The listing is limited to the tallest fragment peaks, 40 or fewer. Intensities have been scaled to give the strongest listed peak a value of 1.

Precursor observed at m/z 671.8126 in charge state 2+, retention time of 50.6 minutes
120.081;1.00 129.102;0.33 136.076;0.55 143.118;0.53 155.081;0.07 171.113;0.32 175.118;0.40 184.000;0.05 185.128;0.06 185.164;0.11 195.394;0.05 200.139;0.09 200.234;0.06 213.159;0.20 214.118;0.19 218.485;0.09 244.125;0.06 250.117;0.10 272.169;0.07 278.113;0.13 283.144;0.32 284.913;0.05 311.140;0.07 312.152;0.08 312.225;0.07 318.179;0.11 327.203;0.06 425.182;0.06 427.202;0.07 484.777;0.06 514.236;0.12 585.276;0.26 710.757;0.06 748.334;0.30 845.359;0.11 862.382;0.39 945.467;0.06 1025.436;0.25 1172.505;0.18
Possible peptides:
- AVFYNYASHDR (firm)
Elemental formula: C61H83N17O18 | Calculated monoisotopic mass: 1341.6102 Da | Share of listed intensity explained: 74% | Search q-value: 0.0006 | From protein: N-acetylglucosaminylphosphatidylinositol deacetylase (AFUA_8G00630, Q4WB08) | Neutral mass: 1341.611 Da | Order taken from the database: A1-V2, H9-D10
Ion assignments:
120.081;1.00[imm. F] 129.102;0.33[?] 136.076;0.55[imm. Y] 143.118;0.53[a2] 155.081;0.07[?] 171.113;0.32[b2] 175.118;0.40[y1] 184.000;0.05[?] 185.128;0.06[?] 185.164;0.11[?] 195.394;0.05[?] 200.139;0.09[?] 200.234;0.06[?] 213.159;0.20[?] 214.118;0.19[?] 218.485;0.09[?] 244.125;0.06[?] 250.117;0.10[internal YN-CO] 272.169;0.07[?] 278.113;0.13[internal YN] 283.144;0.32[internal FY-CO] 284.913;0.05[?] 311.140;0.07[internal FY] 312.152;0.08[?] 312.225;0.07[?] 318.179;0.11[b3] 327.203;0.06[?] 425.182;0.06[internal FYN] 427.202;0.07[y3] 484.777;0.06[?] 514.236;0.12[y4] 585.276;0.26[y5] 710.757;0.06[?] 748.334;0.30[y6] 845.359;0.11[y7-NH3] 862.382;0.39[y7] 945.467;0.06[?] 1025.436;0.25[y8] 1172.505;0.18[y9]

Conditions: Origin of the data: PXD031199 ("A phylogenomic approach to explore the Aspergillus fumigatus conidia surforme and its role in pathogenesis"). Recorded for this sample: material: conidial surface peptides (trypsin shaving); medium: potato dextrose agar. Digestion was done with trypsin. Instrument used: Q Exactive HF.